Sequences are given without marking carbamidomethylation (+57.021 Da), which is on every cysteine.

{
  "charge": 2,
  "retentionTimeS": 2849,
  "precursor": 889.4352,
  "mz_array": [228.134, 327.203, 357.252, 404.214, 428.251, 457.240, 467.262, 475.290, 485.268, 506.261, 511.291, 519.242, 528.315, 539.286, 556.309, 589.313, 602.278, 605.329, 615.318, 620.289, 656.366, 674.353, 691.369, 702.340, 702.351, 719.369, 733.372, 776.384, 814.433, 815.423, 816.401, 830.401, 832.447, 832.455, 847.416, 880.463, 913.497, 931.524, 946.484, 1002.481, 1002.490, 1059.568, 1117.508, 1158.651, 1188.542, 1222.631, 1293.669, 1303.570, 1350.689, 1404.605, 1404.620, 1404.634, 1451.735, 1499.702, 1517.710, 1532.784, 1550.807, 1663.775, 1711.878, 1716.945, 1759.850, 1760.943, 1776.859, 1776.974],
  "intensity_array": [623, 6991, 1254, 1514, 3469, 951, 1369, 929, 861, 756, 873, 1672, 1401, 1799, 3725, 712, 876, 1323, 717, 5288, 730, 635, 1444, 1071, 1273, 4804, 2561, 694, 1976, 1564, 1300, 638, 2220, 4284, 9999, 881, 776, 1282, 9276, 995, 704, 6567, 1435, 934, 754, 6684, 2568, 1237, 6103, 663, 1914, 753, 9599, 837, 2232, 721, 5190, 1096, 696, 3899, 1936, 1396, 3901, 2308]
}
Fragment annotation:
y3 +PLK: 357.252
y6 +NNA: 656.366
y7 +C: 816.401
y8 +W: 1002.481
y9 +D: 1117.508
y10 +A: 1188.542
y11 +D: 1303.570
y12 +T: 1404.620
y13 +L: 1517.710
b4: 475.290
b7 +DAD: 776.384
y13-H2O: 1499.702
b12-NH3: 1404.605
Potential peptides:
1) IFLTDADWCNNAPLK [high, 90%]
Modifications: only the fixed ones; Elemental formula: C80H120N20O24S; Theoretical neutral mass: 1776.8505 Da; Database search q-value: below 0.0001; Protein's organism: Chryseobacterium nematophagum; Neutral mass: 1776.856 Da
Likely interfering peptide: NLVTGAYLVNITDEAGK, charge 2, m/z 889.47; its peaks: b2 228.134, b3 327.203, y4 404.214, b4 428.251, b5 485.268, y5 519.242, b6 556.309, y6 620.289, b7 719.369, y7 733.372, b8 832.455, y8 847.416, b9 931.524, y9 946.484, y10 1059.568, b11 1158.651, y11 1222.631, y12 1293.669, y13 1350.689, y14 1451.735, y15 1550.807

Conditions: Sample: Chryseobacterium nematophagum. The sample: material: culture supernatant (secreted proteins); genotype: wild type; time: overnight culture; extract: TCA precipitation. Protein digestion was performed with trypsin. The mass spectrometer was timsTOF HT.